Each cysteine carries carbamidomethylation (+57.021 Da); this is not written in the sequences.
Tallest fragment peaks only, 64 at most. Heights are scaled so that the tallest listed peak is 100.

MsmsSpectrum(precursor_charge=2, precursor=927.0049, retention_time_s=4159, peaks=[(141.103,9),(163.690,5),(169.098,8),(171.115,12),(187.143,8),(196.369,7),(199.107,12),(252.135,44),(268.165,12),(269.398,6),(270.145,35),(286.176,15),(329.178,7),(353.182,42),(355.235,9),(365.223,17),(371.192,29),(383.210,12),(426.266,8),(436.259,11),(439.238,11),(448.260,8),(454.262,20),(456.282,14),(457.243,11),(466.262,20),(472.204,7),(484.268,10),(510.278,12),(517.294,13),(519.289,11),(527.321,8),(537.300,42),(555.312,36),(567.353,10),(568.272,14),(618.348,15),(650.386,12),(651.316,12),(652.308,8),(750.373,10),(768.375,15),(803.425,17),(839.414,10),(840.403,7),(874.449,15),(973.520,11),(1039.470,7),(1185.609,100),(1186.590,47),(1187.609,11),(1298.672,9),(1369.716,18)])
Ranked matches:
1. TPATIAIPDVAGQTVAEAK [99%]
PTMs: none
Elemental formula: C81H137N21O28
Calculated mass: 1851.9942 Da
Mass error: +0.6 ppm
Share of listed intensity explained: 67%
Bonds covered: 11 of 18
Protein match: Serine/threonine-protein kinase StkP (stkP, Q04J43)
Observed mass: 1851.995 Da
What each peak is:
  1185.609 y12
  252.135 b3-H2O
  537.300 b6-H2O
  353.182 b4-H2O
  555.312 b6
  270.145 b3
  371.192 b4
  454.262 int PATIA
  466.262 b5-H2O
  1369.716 y14
  803.425 y8
  618.348 y6
  874.449 y9
  286.176 int ATI
  456.282 a5
  568.272 int PDVAGQ
  517.294 y5
  171.115 a2
  650.386 b7-H2O
  199.107 b2
  268.165 int ATI-H2O
  973.520 y10
  484.268 b5
  1298.672 y13
  141.103 int PA-CO
  169.098 int PA
  329.178 y3-H2O

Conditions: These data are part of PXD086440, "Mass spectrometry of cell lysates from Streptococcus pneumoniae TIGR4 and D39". Species in the dataset: Streptococcus pneumoniae TIGR4 and Streptococcus pneumoniae D39. Recorded for this sample: strain: TIGR4; genotype: wild type; material: cell lysate; extract: size-exclusion fractions 4-5, >10 kDa, SDS-PAGE band. Enzymatic digestion was performed using trypsin. Instrument | Q Exactive HF.